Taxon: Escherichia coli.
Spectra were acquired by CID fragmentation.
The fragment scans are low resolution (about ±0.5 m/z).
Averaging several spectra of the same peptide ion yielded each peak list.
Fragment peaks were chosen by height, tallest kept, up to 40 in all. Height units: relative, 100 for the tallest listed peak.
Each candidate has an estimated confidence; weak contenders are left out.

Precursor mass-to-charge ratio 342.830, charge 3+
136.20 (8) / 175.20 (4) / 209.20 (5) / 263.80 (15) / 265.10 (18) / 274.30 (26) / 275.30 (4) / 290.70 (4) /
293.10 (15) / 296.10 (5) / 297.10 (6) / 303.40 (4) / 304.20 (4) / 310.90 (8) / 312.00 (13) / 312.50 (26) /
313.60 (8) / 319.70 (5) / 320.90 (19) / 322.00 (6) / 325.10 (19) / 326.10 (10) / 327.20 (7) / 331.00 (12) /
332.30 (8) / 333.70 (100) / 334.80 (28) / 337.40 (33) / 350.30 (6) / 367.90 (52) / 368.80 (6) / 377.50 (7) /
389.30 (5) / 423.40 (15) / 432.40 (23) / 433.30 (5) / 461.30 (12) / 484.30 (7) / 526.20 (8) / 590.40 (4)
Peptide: YEAHHDVR - near certain
Mods: none
Cleavages seen: 7 of 7
Protein: ATP-dependent Clp protease ATP-binding subunit ClpA (clpA, P0ABH9)
Residues: 365-372
Taxon: Escherichia coli
Residues whose order the peaks leave open: none
Labelled peaks:
immonium Y: 136.20
y1: 175.20
y4++: 263.80
a2: 265.10
y2: 274.30
b2: 293.10
b5++: 319.70
y5++: 332.30
y6++: 367.90
y3: 389.30
y7-H2O++: 423.40
y7++: 432.40
y4: 526.20